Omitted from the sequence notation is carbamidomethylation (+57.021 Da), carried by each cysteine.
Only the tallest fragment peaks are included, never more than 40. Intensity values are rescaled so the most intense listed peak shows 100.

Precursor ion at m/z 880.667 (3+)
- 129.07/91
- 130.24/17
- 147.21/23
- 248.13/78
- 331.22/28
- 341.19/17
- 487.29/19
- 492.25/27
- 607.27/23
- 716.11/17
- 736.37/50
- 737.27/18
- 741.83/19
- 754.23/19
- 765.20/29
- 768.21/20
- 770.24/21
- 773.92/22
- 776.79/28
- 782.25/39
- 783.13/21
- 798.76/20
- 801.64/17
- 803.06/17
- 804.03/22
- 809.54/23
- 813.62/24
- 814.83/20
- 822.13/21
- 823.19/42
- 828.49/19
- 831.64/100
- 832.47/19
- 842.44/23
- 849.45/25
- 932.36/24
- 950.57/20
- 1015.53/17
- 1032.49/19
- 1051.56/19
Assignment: KSDGVKES(ph)S(ph)ES(ph)TNTTIEDEDTK (prob. 0.25); KSDGVKESS(ph)ES(ph)T(ph)NTTIEDEDTK (prob. 0.15); KSDGVKES(ph)SES(ph)T(ph)NTTIEDEDTK (prob. 0.15); KSDGVKES(ph)S(ph)EST(ph)NTTIEDEDTK (prob. 0.15)
These differ only in where the modification sits.
Neutral mass: 2638.979 Da
Peak labels (first sequence):
- 129.07/91 [y1-H2O]
- 130.24/17 [n/a]
- 147.21/23 [y1]
- 248.13/78 [y2]
- 331.22/28 [b3]
- 341.19/17 [n/a]
- 487.29/19 [b5]
- 492.25/27 [y4]
- 607.27/23 [y5]
- 716.11/17 [n/a]
- 736.37/50 [y6]
- 737.27/18 [y6 M+1]
- 741.83/19 [n/a]
- 754.23/19 [n/a]
- 765.20/29 [n/a]
- 768.21/20 [n/a]
- 770.24/21 [n/a]
- 773.92/22 [n/a]
- 776.79/28 [n/a]
- 782.25/39 [y13^2]
- 783.13/21 [n/a]
- 798.76/20 [n/a]
- 801.64/17 [n/a]
- 803.06/17 [n/a]
- 804.03/22 [n/a]
- 809.54/23 [n/a]
- 813.62/24 [n/a]
- 814.83/20 [n/a]
- 822.13/21 [n/a]
- 823.19/42 [n/a]
- 828.49/19 [n/a]
- 831.64/100 [n/a]
- 832.47/19 [n/a]
- 842.44/23 [n/a]
- 849.45/25 [y7]
- 932.36/24 [n/a]
- 950.57/20 [y8]
- 1015.53/17 [n/a]
- 1032.49/19 [n/a]
- 1051.56/19 [y9]

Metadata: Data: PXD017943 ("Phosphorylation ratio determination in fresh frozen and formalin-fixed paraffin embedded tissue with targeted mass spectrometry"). The sample was obtained from Homo sapiens. Experimental condition: material: fresh frozen brain tissue; clinical group: normal brain. Mass spectrometer used: Orbitrap Fusion Lumos. Fragment m/z values are accurate only to about 0.5.